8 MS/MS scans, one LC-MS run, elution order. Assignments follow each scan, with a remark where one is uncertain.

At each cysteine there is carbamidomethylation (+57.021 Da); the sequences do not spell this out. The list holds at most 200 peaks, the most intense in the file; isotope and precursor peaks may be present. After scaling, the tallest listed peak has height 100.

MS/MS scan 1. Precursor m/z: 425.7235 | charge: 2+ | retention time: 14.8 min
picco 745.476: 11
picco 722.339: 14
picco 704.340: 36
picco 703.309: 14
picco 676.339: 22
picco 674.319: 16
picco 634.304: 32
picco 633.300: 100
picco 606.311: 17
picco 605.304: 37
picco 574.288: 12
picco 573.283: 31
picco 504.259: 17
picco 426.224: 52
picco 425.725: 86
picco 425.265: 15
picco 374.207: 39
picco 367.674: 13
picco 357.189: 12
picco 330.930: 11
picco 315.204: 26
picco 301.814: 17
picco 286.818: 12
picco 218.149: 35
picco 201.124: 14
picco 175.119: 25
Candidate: RAEFEAK
Reliability: 0.75
Runners-up: something else (0.25)
Fragment ions: 218.149 (y2), 357.189 (b3), 504.259 (b4), 633.300 (b5), 704.340 (b6), 201.124 (y2-NH3), 676.339 (y6-H2O), 605.304 (a5), 425.725 (precursor²⁺), 426.224 (precursor²⁺ M+1), 606.311 (a5 M+1), 634.304 (b5 M+1)

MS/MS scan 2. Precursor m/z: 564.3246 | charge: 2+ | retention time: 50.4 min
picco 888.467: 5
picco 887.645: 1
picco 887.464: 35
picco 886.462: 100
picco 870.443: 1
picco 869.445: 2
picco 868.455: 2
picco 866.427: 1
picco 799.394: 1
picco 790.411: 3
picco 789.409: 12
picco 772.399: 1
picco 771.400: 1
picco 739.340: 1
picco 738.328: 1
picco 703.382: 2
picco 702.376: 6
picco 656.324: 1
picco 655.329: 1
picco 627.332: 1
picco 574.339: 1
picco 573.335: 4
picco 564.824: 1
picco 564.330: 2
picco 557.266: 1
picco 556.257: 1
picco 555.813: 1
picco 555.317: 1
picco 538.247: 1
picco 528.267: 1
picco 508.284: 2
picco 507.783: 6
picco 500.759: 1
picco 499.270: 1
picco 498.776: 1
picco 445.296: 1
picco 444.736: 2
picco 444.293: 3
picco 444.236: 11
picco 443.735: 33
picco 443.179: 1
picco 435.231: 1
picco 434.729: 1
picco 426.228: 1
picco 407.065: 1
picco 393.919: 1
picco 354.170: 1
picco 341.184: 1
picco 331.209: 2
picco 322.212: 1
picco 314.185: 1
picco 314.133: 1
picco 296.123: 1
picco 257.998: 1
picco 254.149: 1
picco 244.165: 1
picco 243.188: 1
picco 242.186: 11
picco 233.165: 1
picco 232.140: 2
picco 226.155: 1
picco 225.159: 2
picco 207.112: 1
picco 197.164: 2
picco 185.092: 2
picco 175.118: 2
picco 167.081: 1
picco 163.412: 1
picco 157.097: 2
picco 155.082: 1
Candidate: IKPEEVERK
Reliability: 0.85
Runners-up: something else (0.15)
Fragment ions: 789.409 (y6), 886.462 (y7), 443.735 (y7²⁺), 507.783 (y8²⁺), 242.186 (b2), 771.400 (y6-H2O), 868.455 (y7-H2O), 434.729 (y7-H2O²⁺), 498.776 (y8-H2O²⁺), 499.270 (y8-NH3²⁺), 225.159 (b2-NH3), 322.212 (b3-NH3), 555.317 (precursor-H2O²⁺), 226.155 (int(KP)), 243.188 (b2 M+1), 435.231 (y7-H2O²⁺ M+1), 444.236 (y7²⁺ M+1), 444.736 (y7²⁺ M+2), 508.284 (y8²⁺ M+1), 772.399 (y6-H2O M+1), 790.411 (y6 M+1), 887.464 (y7 M+1), 888.467 (y7 M+2)

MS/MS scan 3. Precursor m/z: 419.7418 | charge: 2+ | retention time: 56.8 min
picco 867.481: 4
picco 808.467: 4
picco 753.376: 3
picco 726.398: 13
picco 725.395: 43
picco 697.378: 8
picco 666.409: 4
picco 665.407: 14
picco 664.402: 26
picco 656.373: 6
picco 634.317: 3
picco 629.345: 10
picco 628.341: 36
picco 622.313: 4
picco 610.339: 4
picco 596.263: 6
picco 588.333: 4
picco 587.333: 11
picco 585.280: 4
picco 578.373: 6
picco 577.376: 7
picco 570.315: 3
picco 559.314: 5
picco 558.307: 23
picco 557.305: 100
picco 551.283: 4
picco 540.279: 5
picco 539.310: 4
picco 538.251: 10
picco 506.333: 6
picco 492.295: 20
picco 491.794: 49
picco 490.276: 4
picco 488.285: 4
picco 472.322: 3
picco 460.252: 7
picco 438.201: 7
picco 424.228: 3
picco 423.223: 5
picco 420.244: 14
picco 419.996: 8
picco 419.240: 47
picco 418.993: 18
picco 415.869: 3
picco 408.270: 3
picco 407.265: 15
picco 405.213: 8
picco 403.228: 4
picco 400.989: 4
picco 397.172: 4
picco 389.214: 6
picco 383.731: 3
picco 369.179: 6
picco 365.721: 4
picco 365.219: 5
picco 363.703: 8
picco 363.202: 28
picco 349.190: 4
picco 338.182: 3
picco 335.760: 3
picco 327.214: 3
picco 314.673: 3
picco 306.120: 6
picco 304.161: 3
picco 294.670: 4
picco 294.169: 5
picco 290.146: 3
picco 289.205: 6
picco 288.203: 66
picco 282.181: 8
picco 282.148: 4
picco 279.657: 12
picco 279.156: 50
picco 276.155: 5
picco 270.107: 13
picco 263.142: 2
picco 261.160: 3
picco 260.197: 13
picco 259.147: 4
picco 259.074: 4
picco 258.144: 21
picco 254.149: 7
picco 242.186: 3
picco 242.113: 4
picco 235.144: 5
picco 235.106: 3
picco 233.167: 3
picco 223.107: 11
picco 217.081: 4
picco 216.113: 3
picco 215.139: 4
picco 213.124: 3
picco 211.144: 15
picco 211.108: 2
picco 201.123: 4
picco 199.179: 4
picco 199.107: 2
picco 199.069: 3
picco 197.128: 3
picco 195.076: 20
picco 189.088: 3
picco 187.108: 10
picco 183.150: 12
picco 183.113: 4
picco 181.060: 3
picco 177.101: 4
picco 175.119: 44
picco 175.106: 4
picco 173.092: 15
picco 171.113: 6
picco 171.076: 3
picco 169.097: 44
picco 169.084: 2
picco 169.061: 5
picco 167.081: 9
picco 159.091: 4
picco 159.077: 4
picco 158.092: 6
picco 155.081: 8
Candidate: unassigned

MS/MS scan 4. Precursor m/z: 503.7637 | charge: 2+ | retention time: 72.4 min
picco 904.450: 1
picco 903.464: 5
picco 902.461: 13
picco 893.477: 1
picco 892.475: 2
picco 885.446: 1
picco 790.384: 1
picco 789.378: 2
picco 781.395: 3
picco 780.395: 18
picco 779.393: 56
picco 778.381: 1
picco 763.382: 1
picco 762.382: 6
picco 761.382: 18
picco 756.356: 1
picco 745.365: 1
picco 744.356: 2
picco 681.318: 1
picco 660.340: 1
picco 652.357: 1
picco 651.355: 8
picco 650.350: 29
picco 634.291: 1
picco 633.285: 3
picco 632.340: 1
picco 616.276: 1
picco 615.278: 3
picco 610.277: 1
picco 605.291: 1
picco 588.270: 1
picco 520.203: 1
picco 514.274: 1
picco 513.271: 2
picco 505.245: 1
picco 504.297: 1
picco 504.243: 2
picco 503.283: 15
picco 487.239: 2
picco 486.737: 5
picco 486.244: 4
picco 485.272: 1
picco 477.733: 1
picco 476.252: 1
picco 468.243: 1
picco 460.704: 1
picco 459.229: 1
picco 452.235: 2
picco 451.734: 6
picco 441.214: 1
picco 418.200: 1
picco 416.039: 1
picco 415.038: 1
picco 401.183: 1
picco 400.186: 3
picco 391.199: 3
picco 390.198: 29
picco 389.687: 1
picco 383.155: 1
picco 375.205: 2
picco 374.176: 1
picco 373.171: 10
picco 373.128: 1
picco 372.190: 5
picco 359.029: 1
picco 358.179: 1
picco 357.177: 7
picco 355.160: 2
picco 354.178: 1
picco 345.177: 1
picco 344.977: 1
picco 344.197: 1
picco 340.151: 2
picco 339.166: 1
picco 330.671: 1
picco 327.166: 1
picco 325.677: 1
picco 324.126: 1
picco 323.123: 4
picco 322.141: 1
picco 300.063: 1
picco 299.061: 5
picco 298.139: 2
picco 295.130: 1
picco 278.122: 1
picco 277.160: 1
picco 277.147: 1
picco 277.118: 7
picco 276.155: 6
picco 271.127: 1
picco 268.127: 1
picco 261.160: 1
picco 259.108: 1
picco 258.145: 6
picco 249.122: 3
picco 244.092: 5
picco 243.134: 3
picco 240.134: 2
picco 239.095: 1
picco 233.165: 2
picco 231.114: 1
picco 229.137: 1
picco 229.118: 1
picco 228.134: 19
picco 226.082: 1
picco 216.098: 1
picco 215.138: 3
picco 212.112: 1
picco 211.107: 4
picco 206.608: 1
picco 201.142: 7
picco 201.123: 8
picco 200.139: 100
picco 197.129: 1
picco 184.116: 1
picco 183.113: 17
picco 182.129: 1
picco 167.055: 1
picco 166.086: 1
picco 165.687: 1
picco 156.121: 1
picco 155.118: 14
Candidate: unassigned

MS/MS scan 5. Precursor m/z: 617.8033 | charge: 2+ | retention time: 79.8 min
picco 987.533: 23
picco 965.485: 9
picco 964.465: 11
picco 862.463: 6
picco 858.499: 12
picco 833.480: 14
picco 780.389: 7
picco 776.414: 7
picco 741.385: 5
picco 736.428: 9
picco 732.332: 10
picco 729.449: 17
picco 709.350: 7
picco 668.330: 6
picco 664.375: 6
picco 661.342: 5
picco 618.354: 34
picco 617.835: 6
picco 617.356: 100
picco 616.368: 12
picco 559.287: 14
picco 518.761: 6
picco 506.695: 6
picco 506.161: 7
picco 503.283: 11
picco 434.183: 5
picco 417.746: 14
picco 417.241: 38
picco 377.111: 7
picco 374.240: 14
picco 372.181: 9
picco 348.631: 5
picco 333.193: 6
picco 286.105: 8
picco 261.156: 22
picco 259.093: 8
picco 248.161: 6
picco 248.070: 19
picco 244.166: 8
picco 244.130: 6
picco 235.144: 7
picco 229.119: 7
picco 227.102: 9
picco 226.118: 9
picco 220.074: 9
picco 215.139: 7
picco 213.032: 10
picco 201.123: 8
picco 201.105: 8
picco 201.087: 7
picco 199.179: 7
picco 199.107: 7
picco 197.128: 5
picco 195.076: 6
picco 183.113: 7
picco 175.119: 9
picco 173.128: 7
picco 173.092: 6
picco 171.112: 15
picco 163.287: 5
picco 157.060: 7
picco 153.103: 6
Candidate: not identified

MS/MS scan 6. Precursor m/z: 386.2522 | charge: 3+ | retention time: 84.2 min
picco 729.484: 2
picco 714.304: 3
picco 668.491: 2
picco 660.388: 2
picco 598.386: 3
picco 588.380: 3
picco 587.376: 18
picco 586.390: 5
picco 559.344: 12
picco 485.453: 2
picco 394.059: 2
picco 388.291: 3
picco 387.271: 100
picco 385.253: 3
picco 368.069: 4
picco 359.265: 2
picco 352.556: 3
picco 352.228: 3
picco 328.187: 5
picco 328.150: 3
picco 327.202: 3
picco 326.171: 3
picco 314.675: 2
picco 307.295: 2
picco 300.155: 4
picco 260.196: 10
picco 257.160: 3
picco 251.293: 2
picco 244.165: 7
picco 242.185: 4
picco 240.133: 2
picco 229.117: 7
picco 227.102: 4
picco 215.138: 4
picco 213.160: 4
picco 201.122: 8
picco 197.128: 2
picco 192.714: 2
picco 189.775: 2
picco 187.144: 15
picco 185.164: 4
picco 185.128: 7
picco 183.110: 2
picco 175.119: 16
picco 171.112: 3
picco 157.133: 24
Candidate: not identified

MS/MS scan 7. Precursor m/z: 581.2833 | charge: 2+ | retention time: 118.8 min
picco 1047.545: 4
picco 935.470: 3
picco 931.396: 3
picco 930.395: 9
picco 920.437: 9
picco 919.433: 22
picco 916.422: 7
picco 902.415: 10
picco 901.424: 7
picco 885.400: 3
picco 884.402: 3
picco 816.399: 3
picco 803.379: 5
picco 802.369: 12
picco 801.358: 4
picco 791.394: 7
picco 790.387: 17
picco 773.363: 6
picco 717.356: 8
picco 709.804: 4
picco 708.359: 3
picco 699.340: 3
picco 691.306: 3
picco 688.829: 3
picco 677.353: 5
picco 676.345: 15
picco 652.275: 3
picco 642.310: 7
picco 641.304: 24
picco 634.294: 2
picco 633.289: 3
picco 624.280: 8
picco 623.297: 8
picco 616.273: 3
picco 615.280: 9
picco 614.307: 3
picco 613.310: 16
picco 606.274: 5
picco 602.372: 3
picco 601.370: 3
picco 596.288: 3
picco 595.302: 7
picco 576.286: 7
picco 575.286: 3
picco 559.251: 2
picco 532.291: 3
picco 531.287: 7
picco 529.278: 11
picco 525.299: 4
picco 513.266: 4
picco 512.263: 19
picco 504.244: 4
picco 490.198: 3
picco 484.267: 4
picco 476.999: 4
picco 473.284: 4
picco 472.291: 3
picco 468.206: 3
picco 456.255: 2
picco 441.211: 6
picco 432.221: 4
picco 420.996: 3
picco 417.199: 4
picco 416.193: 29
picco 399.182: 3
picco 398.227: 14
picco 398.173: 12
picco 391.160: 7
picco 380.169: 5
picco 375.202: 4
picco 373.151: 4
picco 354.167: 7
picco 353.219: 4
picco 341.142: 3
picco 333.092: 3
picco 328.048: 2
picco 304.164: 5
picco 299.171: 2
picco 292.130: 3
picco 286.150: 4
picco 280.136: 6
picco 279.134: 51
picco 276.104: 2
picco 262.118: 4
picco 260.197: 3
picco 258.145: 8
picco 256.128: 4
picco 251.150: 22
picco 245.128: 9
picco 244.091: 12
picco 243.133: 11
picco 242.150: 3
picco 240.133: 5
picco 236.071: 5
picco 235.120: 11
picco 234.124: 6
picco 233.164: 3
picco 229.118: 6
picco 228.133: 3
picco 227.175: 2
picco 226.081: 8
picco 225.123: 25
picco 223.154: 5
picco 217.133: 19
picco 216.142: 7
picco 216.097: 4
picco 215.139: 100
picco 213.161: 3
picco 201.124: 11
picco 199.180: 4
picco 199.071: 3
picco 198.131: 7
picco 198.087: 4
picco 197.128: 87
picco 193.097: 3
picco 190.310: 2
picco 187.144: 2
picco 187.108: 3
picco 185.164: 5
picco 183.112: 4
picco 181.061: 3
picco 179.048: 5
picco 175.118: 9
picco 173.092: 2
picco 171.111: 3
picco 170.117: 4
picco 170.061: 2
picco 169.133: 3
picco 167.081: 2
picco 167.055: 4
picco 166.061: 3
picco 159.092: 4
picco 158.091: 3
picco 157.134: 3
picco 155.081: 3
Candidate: none found

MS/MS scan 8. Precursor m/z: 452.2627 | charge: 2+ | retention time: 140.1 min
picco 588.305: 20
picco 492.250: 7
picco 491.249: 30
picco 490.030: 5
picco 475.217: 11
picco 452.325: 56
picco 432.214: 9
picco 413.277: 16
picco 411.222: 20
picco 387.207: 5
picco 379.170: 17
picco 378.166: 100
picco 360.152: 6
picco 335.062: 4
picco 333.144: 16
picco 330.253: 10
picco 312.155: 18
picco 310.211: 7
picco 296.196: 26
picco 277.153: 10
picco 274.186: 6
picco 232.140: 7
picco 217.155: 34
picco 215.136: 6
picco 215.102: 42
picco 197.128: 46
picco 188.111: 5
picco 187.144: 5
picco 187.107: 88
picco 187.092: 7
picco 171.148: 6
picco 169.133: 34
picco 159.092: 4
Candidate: none found

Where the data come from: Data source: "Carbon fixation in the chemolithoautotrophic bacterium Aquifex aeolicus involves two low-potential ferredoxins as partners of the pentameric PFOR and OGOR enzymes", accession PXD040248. The material is from Aquifex aeolicus. Sample details: strain: VF5; material: cells; medium: SME mineral medium with thiosulfate under H2/CO2; time: late exponential phase; extract: total protein extract (5% SDS), S-Trap digestion. Digestion protease: trypsin. Which instrument and fragmentation? Q Exactive and HCD.